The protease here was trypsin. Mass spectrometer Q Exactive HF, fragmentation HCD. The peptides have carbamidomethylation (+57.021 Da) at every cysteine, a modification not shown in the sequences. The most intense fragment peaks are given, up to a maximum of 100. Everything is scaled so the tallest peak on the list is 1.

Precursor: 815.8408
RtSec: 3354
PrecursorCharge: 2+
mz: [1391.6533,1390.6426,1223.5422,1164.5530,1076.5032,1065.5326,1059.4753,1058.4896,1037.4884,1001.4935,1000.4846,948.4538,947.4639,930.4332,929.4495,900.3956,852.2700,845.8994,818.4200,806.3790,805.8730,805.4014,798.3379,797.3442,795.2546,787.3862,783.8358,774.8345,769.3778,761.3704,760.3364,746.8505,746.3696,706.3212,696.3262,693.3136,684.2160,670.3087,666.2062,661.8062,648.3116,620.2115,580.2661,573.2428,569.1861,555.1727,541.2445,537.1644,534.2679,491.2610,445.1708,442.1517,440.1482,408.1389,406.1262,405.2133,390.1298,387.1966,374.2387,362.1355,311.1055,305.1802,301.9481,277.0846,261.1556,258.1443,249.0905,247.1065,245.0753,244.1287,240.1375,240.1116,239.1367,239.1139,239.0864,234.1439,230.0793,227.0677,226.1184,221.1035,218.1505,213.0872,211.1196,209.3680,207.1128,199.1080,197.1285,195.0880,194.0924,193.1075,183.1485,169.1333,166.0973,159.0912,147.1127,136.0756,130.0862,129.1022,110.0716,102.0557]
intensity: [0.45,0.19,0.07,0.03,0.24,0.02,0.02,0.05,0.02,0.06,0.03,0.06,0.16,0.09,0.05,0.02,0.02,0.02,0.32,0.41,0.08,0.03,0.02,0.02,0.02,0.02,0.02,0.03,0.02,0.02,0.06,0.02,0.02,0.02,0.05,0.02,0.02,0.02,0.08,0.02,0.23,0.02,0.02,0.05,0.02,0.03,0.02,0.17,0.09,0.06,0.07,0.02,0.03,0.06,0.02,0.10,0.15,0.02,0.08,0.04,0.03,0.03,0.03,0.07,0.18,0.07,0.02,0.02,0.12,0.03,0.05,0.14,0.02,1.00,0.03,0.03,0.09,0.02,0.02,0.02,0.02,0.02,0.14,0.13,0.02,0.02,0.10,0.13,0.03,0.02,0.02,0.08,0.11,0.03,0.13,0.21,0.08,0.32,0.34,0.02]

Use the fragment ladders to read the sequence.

The precursor appears at m/z 815.8408 with charge 2+; its neutral mass is 1629.667 Da.

y series, C-terminal end first, starting from the mass of water plus a proton (19.018):
y1 147.1127: +128.0949 = K
y2 261.1556: +114.0429 = N
y3 374.2387: +113.0831 = L/I
y4 534.2679: +160.0292 = C(+57.02)
y5 648.3116: +114.0437 = N
y7 818.4200: +170.1084 = a gap, perhaps A + V, or G + L/I
y8 947.4639: +129.0439 = E
y9 1076.5032: +129.0393 = E
y10 1223.5422: +147.0390 = M(+15.99)
Beyond the last y ion, up to the whole peptide (MH+): 407.13 = a gap, not read here

Start at 1.007 (a proton) and follow the b series from the N-terminus:
b2 245.0753: +244.0680 = a gap, perhaps D + E
b3 408.1389: +163.0636 = Y
b4 555.1727: +147.0338 = M(+15.99)
b5 684.2160: +129.0433 = E

What the steps support is {244.0680}YM[Oxidation]EE{170.1084}NCLNK; they leave the rest open. I and L are not distinguished.

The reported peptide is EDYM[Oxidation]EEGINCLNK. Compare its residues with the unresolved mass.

ED weighs 244.070, for the gap of 244.0680.
GI weighs 170.106, for the gap of 170.1084.
Total: 1629.665 Da calculated, 1629.667 Da from the precursor.

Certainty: near certain, 99%
Matched peaks: 818.42: y7 | 129.10: y1-18 | 1076.50: y9 | 648.31: y5 | 136.08: Y immonium | 261.16: y2 | 537.16: b4-18 | 947.46: y8 | 390.13: b3-18 | 147.11: y1 | 245.08: b2 | 534.27: y4 | 930.43: y8-17 | 666.21: b5-18 | 130.09: y1-17 | 374.24: y3 | 1223.54: y10 | 408.14: b3 | 1058.49: y9-18 | 929.45: y8-18 | 244.13: y2-17 | 440.15: internal YM[Oxidation]E | 555.17: b4 | 1059.48: y9-17 | 684.22: b5 | 783.84: p-64^2 | 227.07: b2-18 | 102.06: a1 | 569.19: internal YM[Oxidation]EE | 406.13: internal M[Oxidation]EE | 852.27: b7-18 | 795.25: b6-18
Probable co-eluting peptide: HTPEGATLESDWSAK/2 at m/z 814.88, with 218.15: y2 | 239.11: b2 | 305.18: y3 | 491.26: y4 | 693.31: y6 | 1164.55: y11 | 1390.64: y13